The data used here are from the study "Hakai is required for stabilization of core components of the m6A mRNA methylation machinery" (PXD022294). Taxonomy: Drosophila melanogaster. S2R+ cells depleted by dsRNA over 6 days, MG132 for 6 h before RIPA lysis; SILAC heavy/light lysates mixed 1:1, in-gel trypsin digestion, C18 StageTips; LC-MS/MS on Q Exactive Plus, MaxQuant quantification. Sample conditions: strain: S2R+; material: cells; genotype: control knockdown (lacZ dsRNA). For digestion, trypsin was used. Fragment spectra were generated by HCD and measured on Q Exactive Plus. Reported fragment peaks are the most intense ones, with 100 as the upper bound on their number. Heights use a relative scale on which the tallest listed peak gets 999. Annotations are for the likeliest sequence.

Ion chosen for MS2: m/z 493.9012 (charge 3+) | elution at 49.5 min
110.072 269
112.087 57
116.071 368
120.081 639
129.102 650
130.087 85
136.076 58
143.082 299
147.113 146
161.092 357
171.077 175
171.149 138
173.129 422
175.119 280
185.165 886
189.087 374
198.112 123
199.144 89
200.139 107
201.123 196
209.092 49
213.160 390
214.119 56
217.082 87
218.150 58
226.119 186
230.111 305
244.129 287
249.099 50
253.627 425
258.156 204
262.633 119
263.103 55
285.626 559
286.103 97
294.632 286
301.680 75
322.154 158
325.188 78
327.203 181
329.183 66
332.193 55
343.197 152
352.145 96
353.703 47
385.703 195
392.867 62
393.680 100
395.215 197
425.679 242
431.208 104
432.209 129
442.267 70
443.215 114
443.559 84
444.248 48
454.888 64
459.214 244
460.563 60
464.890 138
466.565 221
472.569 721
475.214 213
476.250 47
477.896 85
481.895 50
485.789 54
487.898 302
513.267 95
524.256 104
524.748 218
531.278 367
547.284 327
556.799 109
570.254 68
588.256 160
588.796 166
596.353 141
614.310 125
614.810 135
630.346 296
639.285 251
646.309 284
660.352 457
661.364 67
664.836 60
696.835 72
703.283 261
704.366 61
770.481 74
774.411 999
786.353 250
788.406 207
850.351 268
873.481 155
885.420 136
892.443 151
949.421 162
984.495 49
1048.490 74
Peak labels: y1 +R at 175.119; y2 +M[Oxidation] at 322.154; y3 +H at 459.214; y3^2 at 230.111; y4 +E at 588.256; y4^2 at 294.632; y5 +D at 703.283; y5^2 at 352.145; y6 +F at 850.351; y6^2 at 425.679; y7 +V at 949.421; y7^2 at 475.214; y8 +V at 1048.490; y8^2 at 524.748; y9^2 +K at 588.796; y9^3 at 392.867; y10^2 +D at 646.309; y10^3 at 431.208; y11^2 +T at 696.835; y11^3 at 464.890; b2 +ST at 189.087; b4 +DK at 432.209; b5 +V at 531.278; b6 +V at 630.346; b8 +FD at 892.443; y2-64 at 258.156; y3-64 at 395.215; y3-64^2 at 198.112; y4-64 at 524.256; y4-64^2 at 262.633; y4-18^2 at 285.626; y5-64 at 639.285; y6-64 at 786.353; y6-64^2 at 393.680; y7-64 at 885.420; y7-64^2 at 443.215; y8-64 at 984.495; y9-64^2 at 556.799; y10-64^2 at 614.310; y11-64^2 at 664.836; b2-18 at 171.077; b3-18 at 286.103; b5-18 at 513.267; a2 at 161.092; parent-64^3 at 472.569; parent-18^3 at 487.898; DKV internal at 343.197; DKVV internal at 442.267; TDKV internal at 444.248; imm H at 110.072; imm R-17 at 112.087; imm F at 120.081; y10-64^2 iso1 at 614.810
Putative peptide: STDKVVFDEHM[Oxidation]R - 0.99
Matched intensity: 54%
Cleavages seen: 11 of 11
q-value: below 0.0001
Protein: LD15904p (pzg, Q9VP57)
Protein's organism: Drosophila melanogaster
Precursor neutral mass: 1478.682 Da
Residues the ladder does not order: none